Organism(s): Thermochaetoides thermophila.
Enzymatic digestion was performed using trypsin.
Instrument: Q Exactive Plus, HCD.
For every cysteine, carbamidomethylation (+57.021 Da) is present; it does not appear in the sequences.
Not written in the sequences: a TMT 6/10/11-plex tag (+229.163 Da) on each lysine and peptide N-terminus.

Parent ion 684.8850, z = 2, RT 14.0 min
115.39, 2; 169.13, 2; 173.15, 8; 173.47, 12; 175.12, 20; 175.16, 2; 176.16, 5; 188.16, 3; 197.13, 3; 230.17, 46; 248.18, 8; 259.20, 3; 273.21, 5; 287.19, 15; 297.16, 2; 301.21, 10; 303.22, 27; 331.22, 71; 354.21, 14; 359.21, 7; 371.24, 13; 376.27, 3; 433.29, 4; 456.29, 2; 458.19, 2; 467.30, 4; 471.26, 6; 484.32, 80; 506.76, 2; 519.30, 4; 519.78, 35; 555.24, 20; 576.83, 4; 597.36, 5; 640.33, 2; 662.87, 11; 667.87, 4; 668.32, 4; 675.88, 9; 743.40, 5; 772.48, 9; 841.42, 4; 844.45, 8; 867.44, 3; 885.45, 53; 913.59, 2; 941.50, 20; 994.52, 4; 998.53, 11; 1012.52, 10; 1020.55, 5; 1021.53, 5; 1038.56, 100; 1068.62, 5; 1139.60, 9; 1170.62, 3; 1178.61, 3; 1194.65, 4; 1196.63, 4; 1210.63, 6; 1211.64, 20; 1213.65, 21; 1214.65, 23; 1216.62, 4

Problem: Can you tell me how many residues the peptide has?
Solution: Residues: 11.

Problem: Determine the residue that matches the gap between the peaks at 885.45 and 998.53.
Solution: Spacing 113.08 -> leucine or isoleucine (L/I), residue mass 113.08.

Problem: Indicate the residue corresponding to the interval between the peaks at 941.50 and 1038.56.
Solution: Gap 97.06: proline (P), residue mass 97.05.

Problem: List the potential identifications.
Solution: TPPTGSDIPVR
Confidence in the match: almost certain

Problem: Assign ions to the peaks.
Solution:
169.13 internal PV-28
175.12 y1
197.13 internal PV
230.17 cleaved tag
303.22 a1
331.22 b1
354.21 y3-17
371.24 y3
458.19 internal PTGSD
467.30 y4-17
471.26 y9^2+
484.32 y4
519.78 y10^2+
555.24 internal PPTGSD
675.88 p-18^2+
743.40 y7
844.45 y8
867.44 b7-18
885.45 b7
941.50 y9
998.53 b8
1020.55 y10-18
1021.53 y10-17
1038.56 y10
1194.65 b10

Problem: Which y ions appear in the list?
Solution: y1, y3, y4, y7, y8, y9 and y10.